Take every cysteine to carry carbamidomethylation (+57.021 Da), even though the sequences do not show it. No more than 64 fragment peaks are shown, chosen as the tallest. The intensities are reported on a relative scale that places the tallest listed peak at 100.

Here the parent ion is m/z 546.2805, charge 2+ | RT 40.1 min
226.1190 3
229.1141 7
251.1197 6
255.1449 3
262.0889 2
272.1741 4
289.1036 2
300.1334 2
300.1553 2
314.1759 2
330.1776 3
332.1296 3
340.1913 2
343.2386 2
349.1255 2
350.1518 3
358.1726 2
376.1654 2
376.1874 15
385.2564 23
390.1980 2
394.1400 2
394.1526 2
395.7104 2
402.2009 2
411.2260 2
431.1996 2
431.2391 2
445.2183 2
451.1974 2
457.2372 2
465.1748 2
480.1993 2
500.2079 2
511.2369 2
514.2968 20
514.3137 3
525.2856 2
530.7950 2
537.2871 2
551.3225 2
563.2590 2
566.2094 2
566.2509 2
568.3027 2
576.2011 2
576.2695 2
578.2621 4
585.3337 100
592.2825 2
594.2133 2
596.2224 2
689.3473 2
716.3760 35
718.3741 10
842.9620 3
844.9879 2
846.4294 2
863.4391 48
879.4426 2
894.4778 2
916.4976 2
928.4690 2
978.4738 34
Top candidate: IDFMAELPR
Assignment confidence: very high
Modified residues: none
Elemental formula: C49H78N12O14S
Explained intensity: 75%
Bonds covered: 7 of 8
Protein match: Long-chain-fatty-acid--CoA ligase (CCNA_00993, A0A0H3C678)
Observed mass: 1090.546 Da
Assigned peaks: 229.1141 b2 | 255.1449 y2-NH3 | 272.1741 y2 | 332.1296 int(MAE) | 350.1518 int(FMA) | 358.1726 b3-H2O | 376.1874 b3 | 385.2564 y3 | 394.1400 int(DFM) | 411.2260 int(AELP) | 514.2968 y4 | 568.3027 y5-NH3 | 578.2621 b5 | 585.3337 y5 | 716.3760 y6 | 846.4294 y7-NH3 | 863.4391 y7 | 978.4738 y8

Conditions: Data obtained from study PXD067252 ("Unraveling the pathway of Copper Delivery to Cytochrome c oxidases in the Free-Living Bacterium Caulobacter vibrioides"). The sample originates from Caulobacter vibrioides NA1000. Sample conditions: strain: NA1000; material: whole cells. Proteins were cut into peptides with trypsin. MS instrument: timsTOF Pro.